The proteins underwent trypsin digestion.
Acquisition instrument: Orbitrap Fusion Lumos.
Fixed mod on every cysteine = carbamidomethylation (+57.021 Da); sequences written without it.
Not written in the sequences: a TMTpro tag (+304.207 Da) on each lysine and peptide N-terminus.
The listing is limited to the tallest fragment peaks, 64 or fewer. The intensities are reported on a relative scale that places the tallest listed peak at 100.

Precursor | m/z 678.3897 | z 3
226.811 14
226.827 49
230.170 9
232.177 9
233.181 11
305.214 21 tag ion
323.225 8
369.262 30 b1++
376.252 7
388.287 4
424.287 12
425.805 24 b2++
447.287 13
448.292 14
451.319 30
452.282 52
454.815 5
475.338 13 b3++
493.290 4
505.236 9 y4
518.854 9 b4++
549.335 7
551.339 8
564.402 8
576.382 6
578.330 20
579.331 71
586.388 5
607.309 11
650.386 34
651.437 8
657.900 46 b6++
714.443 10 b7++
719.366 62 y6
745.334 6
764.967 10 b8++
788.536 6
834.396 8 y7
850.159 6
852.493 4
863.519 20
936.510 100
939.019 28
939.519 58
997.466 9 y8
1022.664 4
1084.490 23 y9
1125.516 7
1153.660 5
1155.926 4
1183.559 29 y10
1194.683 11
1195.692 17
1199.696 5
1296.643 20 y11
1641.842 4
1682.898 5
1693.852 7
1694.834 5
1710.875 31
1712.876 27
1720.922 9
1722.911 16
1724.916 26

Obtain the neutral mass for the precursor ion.
2032.147 Da, found by subtracting 1.00728 from the m/z and multiplying the difference by 3.

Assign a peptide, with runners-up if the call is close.
KIVSYDLTSQDR
Certainty: 99%

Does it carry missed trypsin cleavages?
1, namely after K1.